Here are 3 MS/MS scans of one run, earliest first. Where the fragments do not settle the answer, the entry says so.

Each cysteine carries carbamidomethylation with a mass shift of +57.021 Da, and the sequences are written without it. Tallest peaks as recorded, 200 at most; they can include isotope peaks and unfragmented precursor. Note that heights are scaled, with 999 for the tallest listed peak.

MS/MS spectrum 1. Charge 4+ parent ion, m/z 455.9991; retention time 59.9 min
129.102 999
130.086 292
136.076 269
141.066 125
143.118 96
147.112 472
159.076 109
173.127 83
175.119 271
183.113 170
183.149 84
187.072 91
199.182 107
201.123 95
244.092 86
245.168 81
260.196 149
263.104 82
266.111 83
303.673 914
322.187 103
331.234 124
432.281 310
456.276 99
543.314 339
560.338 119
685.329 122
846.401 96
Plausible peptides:
1. ADSKEKFDQVLQTALK	probable, 90%
Peak labels: y1-H2O+ = 129.102 | y1+ = 147.112 | y5-NH3+ = 543.314 | y4+ = 432.281 | y1-NH3+ = 130.086 | y2+ = 260.196 | y3+ = 331.234 | y5+ = 560.338 | a2+ = 159.076 | b2+ = 187.072

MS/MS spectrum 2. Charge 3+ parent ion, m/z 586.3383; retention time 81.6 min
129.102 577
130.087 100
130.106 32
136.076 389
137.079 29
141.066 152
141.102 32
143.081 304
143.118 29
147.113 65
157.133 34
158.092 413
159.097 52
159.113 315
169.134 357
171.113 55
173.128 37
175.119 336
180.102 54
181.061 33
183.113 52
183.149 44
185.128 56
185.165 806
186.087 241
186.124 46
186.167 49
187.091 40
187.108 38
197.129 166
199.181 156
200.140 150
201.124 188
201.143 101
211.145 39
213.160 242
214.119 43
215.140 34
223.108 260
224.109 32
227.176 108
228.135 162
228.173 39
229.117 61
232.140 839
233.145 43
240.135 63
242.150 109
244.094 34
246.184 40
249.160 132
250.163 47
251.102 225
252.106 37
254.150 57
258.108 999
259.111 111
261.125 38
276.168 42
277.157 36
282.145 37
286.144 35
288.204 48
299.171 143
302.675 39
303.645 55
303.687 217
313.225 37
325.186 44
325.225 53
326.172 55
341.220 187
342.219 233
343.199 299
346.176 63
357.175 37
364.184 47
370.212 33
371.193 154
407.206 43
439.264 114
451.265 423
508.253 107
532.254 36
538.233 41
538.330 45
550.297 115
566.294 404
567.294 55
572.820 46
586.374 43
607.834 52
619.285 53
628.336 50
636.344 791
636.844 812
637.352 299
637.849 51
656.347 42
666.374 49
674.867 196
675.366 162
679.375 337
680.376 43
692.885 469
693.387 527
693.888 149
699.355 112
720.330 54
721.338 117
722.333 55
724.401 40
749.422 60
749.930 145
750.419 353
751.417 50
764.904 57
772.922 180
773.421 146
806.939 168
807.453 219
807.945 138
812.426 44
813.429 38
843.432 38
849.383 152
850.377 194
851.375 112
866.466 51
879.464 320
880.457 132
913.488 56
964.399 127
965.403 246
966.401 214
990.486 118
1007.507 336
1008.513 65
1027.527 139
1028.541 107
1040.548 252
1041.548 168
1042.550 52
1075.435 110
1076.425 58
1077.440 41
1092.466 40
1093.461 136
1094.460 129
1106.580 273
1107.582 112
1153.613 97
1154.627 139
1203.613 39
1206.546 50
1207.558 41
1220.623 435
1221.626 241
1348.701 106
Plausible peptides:
1. IVPVKNVQEAIDYLR	confident, 99%
Peak labels: a2+ = 185.165 | y10+ = 1220.623 | y3+ = 451.265 | y1-NH3+ = 158.092 | y4+ = 566.294 | imm Y = 136.076 | y6+ = 750.419 | y5+ = 679.375 | y1+ = 175.119 | y8+ = 1007.507 | y7+ = 879.464 | y9+ = 1106.580 | b2+ = 213.160 | y10+ isotope = 1221.626 | y11++ = 674.867 | y13++ = 772.922 | y11++ isotope = 675.366 | y13++ isotope = 773.421 | y8-NH3+ = 990.486 | int PVKN = 439.264 | y9+ isotope = 1107.582 | y11+ = 1348.701 | y8+ isotope = 1008.513 | y4+ isotope = 567.294 | int PVK = 325.225 | y1-NH3+ isotope = 159.097 | y6+ isotope = 751.417 | a2+ isotope = 186.167 | y2+ = 288.204 | int PVKNV = 538.330 | y5+ isotope = 680.376 | y12++ = 724.401 | y10-NH3+ = 1203.613 | int VQE = 357.175 | imm Y isotope = 137.079

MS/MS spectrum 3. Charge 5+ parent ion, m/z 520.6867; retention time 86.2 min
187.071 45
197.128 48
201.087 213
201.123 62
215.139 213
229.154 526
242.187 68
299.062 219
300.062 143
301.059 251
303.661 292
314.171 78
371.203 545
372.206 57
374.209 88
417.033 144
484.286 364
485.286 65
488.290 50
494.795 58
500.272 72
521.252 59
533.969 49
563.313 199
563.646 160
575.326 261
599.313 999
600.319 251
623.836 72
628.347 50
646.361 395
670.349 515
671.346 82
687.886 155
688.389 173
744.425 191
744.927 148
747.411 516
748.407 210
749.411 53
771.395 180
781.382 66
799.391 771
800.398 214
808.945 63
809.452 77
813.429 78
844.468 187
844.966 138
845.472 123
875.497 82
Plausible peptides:
1. TLLPQYMVPSHIYIVPEFPINK	possible, 60%
Peak labels: y6+ = 747.411 | b2+ = 215.139 | y7+ = 844.468 | y7+ isotope = 845.472 | y6++ = 374.209 | b2-H2O+ = 197.128

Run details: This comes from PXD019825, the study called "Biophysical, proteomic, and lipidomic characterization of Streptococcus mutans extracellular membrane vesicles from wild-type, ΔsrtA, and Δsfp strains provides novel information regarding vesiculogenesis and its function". The sample was sourced from Streptococcus mutans serotype C. Experimental condition: material: cytoplasmic membrane; medium: Terleckyj defined medium; genotype: wild type. The proteins underwent trypsin digestion. Acquired on Q Exactive HF.